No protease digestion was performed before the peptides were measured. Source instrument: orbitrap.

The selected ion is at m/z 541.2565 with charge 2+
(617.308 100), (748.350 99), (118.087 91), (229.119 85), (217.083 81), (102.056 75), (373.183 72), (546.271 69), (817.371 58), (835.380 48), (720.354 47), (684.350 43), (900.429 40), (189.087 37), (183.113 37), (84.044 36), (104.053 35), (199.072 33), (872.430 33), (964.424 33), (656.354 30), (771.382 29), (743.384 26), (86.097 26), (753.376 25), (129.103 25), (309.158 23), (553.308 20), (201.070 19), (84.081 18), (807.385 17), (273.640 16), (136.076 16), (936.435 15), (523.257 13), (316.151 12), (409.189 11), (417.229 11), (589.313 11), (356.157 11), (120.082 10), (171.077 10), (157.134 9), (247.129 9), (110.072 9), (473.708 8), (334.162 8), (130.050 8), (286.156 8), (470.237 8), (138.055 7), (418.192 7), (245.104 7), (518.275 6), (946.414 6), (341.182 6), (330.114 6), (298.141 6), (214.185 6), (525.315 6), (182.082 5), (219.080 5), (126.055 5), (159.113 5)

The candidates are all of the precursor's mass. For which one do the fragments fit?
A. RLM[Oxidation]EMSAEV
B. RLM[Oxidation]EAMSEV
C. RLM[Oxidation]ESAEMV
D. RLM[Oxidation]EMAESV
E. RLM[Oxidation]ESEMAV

Option B: RLM[Oxidation]EAMSEV.

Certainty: 0.99
Explained peaks: 118.087: y(1); 247.129: y(2); 334.162: y(3); 417.229: b(3); 546.271: b(4); 273.640: b(4)++; 617.308: b(5); 309.158: b(5)++; 748.350: b(6); 835.380: b(7); 418.192: b(7)++; 964.424: b(8); 229.119: y(2)-H2O; 316.151: y(3)-H2O; 553.308: b(5)-CH4SO; 684.350: b(6)-CH4SO; 771.382: b(7)-CH4SO; 817.371: b(7)-H2O; 409.189: b(7)-H2O++; 900.429: b(8)-CH4SO; 946.414: b(8)-H2O; 473.708: b(8)-H2O++; 518.275: a(4); 589.313: a(5); 720.354: a(6); 807.385: a(7); 936.435: a(8); 189.087: int. SE-CO; 199.072: int. SE-H2O; 201.070: int. MS-H2O; 217.083: int. SE; 219.080: int. MS; 84.044: immonium E-H2O; 86.097: immonium L/I; 102.056: immonium E; 104.053: immonium M